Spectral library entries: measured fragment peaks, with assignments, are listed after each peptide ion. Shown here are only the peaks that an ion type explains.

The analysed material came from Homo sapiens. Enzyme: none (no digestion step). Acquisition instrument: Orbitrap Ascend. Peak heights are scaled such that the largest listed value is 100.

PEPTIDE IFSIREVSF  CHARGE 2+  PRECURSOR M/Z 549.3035
* 837.45(100) "y7"
* 984.52(41) "y8"
* 233.16(28) "a2"
* 120.08(22) "immonium F"
* 845.49(13) "b7"
* 932.52(12) "b8"
* 253.12(9) "y2"
* 166.09(8) "y1"
* 817.50(7) "a7"
* 966.50(7) "y8-H2O"
* 750.42(6) "y6"
* 261.16(6) "b2"
* 637.33(5) "y5"
* 819.44(4) "y7-H2O"
* 746.42(4) "b6"
* 914.51(4) "b8-H2O"
* 229.12(2) "internal-EV"
* 498.30(2) "internal-IREV"
* 348.19(1) "b3"
* 718.42(1) "a6"
Estimated probability: 0.99

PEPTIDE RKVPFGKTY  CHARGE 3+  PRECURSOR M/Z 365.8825
* 356.28(100) "a3"
* 136.08(58) "immonium Y"
* 384.27(52) "b3"
* 600.40(52) "a5"
* 285.20(37) "b2"
* 186.12(32) "internal-GK"
* 712.36(28) "y6"
* 813.51(28) "b7"
* 217.13(27) "internal-PF-CO"
* 615.31(25) "y5"
* 1095.63(24) "precursor"
* 182.08(23) "y1"
* 468.25(23) "y4"
* 434.24(15) "internal-FGKT"
* 120.08(14) "immonium F"
* 333.19(13) "internal-FGK"
* 241.17(12) "b4++"
* 685.41(12) "b6"
* 283.13(10) "y2"
* 183.63(9) "b3-H2O++"
* 430.24(8) "internal-PFGK"
* 287.17(7) "internal-GKT"
* 268.18(6) "b2-NH3"
* 302.15(6) "internal-PFG"
* 450.23(6) "y4-H2O"
* 628.39(5) "b5"
* 531.29(5) "internal-PFGKT"
* 245.13(5) "internal-PF"
* 314.70(4) "b5++"
* 265.12(4) "y2-H2O"
* 597.30(4) "y5-H2O"
* 657.42(4) "a6"
Estimated probability: 0.99

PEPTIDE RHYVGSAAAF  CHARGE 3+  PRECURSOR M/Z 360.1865
* 120.08(100) "immonium F"
* 166.09(50) "y1"
* 682.34(50) "b6-H2O"
* 700.35(30) "b6"
* 771.39(21) "b7"
* 743.40(15) "a7"
* 753.38(15) "b7-H2O"
* 613.32(13) "b5"
* 814.43(12) "a8"
* 457.23(6) "b3"
* 136.08(6) "immonium Y"
* 842.43(6) "b8"
* 294.17(4) "b2"
* 110.07(4) "immonium H"
* 237.12(3) "y2"
* 556.30(3) "b4"
* 278.65(2) "b4++"
Estimated probability: 0.99

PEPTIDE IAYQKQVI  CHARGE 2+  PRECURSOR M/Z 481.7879
* 136.08(100) "immonium Y"
* 778.45(55) "y6"
* 732.40(42) "b6"
* 157.13(36) "a2"
* 487.33(28) "y4"
* 849.48(27) "y7"
* 831.47(26) "b7"
* 185.13(24) "b2"
* 132.10(22) "y1"
* 615.38(18) "y5"
* 704.41(10) "a6"
Estimated probability: 0.99